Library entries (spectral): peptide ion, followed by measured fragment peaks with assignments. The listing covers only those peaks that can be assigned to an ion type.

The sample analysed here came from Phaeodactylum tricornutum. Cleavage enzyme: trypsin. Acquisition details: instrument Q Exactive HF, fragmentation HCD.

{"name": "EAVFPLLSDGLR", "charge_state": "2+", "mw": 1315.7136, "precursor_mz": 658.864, "mzs": [120.08,173.09,175.12,183.08,183.11,183.15,201.09,201.12,211.14,300.15,345.22,773.45,870.50,1017.57], "intensities": [1.00,0.11,0.29,0.05,0.05,0.07,0.34,0.07,0.06,0.07,0.28,0.10,0.42,0.10], "assignment": ["immonium F","a2","y1","b2-H2O","internal LS-H2O","internal PL-CO","b2","internal LS","internal PL","b3","y3","y7","y8","y9"]}
How sure: very high, 99%

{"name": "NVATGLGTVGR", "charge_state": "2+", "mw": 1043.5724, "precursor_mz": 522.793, "mzs": [158.09,175.12,186.12,214.12,285.15,489.28,659.38,760.43,831.47], "intensities": [0.07,0.50,1.00,0.49,0.06,0.27,0.10,0.33,0.72], "assignment": ["y1-NH3","y1","a2","b2","b3","y5","y7","y8","y9"]}
How sure: very high, 99%

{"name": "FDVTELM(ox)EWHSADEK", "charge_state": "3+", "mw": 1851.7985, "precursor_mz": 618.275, "mzs": [102.06,110.07,120.08,129.10,130.09,147.11,235.11,258.14,263.10,276.16,344.18,391.18,411.16,462.22,549.25,686.31,872.39,1001.42,1084.46], "intensities": [0.07,0.06,1.00,0.19,0.11,0.17,0.25,0.20,0.32,0.17,0.05,0.04,0.06,0.04,0.14,0.10,0.10,0.05,0.06], "assignment": ["immonium E","immonium H","immonium F","y1-H2O","y1-NH3","y1","a2","y2-H2O","b2","y2","internal TEL","y3","internal HSAD","y4","y5","y6","y7","y8","y9-CH4SO"]}
How sure: very high, 99%

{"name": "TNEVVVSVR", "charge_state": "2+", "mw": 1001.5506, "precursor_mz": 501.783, "mzs": [102.06,158.09,175.12,199.07,216.10,257.16,345.14,361.22,460.29,559.35,658.42,787.47], "intensities": [0.13,0.31,1.00,0.11,0.34,0.12,0.15,0.11,0.23,0.54,0.25,0.19], "assignment": ["immonium E","y1-NH3","y1","b2-NH3","b2","y2-NH3","b3","y3","y4","y5","y6","y7"]}
How sure: very high, 99%